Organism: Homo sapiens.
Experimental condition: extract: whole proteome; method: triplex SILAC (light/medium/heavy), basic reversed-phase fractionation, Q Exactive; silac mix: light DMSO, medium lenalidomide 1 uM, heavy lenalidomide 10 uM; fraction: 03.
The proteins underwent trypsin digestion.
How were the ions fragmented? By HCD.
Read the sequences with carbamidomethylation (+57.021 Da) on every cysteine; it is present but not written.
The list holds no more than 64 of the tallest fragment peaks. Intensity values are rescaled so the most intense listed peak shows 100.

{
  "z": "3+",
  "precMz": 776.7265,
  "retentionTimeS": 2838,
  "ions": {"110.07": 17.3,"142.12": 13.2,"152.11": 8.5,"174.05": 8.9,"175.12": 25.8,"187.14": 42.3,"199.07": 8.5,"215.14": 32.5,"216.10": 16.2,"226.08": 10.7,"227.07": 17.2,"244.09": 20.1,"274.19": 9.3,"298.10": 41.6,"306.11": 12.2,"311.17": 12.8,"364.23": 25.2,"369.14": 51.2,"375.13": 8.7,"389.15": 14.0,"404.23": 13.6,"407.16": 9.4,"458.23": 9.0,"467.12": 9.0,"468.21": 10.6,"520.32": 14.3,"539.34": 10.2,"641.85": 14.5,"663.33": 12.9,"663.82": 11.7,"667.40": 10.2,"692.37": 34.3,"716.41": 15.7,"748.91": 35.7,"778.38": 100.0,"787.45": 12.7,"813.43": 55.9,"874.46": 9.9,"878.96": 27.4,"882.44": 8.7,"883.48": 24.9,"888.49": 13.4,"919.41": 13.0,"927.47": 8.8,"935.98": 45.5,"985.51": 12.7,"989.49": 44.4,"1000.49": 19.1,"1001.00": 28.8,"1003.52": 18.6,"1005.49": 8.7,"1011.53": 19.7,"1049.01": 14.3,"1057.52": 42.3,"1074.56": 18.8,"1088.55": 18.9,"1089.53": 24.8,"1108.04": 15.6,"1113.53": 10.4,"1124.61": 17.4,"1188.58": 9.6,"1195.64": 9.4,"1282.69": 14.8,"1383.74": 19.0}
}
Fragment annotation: [(175.12, "y1 +R"), (539.34, "y4 +HVK"), (667.40, "y5 +Q"), (883.48, "y7 +SE"), (1011.53, "y8 +Q"), (1124.61, "y9 +L"), (1282.69, "y11 +SA"), (641.85, "y11(2+)"), (1383.74, "y12 +T"), (692.37, "y12(2+)"), (748.91, "y13(2+) +I"), (813.43, "y14(2+) +E"), (878.96, "y15(2+) +M"), (935.98, "y16(2+) +N"), (1000.49, "y17(2+) +E"), (1057.52, "y18(2+) +N"), (1108.04, "y19(2+) +T"), (215.14, "b2 +LT"), (458.23, "b4 +NE"), (927.47, "y16-17(2+)"), (1049.01, "y18-17(2+)"), (311.17, "b3-18"), (187.14, "a2"), (216.10, "int(TN)"), (226.08, "int(NE-18)"), (244.09, "int(NE)"), (375.13, "int(ENM)"), (110.07, "H immonium"), (1001.00, "y17(2+) 13C")]
Ranking:
1. LTNENMEITSALQSEQHVKR [0.99]
Formula: C96H162N30O35S
Monoisotopic mass: 2327.1540 Da
Precursor error: +1.6 ppm
Intensity explained: 50%
Bonds covered: 15 of 19
Precursor neutral mass: 2327.158 Da
Order not fixed by the main ion series: S10-A11, S14-E15, H17-K19